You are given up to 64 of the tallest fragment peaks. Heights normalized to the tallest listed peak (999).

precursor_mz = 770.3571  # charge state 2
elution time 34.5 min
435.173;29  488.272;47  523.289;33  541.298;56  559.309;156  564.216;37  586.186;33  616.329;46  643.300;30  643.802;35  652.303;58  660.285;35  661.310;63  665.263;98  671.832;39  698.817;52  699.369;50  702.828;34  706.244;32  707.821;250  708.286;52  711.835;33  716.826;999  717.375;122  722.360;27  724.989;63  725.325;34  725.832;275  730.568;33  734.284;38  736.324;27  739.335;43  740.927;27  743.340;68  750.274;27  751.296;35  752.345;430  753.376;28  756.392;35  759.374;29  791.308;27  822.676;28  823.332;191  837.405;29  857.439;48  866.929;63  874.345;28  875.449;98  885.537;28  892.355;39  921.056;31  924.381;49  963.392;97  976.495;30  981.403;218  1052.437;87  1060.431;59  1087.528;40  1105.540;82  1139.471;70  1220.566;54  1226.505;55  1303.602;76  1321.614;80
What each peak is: 435.173 is y4 | 564.216 is y5 | 665.263 is y6 | 823.332 is y8 | 924.381 is y9 | 981.403 is y10 | 1052.437 is y11 | 1139.471 is y12 | 1226.505 is y13 | 488.272 is b5 | 559.309 is b6 | 616.329 is b7 | 717.375 is b8 | 875.449 is b10 | 976.495 is b11 | 1105.540 is b12 | 1220.566 is b13 | 1321.614 is b14 | 963.392 is y10-H2O | 541.298 is b6-H2O | 699.369 is b8-H2O | 756.392 is b9-H2O | 857.439 is b10-H2O | 1087.528 is b12-H2O | 1303.602 is b14-H2O
Top hit: IVTSSAGTGTTEDTEA
Confidence: confident, 99%
Mods: none
Precursor error: +3.2 ppm
Intensity explained: 37%
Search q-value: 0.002
Protein match: SAP domain-containing ribonucleoprotein (SARNP, P82979)
Protein positions: 183-198
Protein's organism: Homo sapiens
Measured neutral mass: 1538.700 Da
Stretches of unproven order: I1-T3, G9-T10, E15-A16

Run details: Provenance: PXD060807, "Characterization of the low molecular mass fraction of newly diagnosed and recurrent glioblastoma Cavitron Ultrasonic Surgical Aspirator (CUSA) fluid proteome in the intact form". Sample species: Homo sapiens. Sample details: material: CUSA fluid from tumor core; clinical group: newly diagnosed glioblastoma; extract: <10 kDa filtrate, intact peptides (FASP); pooling: pooled across patients. Proteolytic digestion was not part of the sample preparation. Measurements were performed with LTQ Orbitrap Elite as the instrument.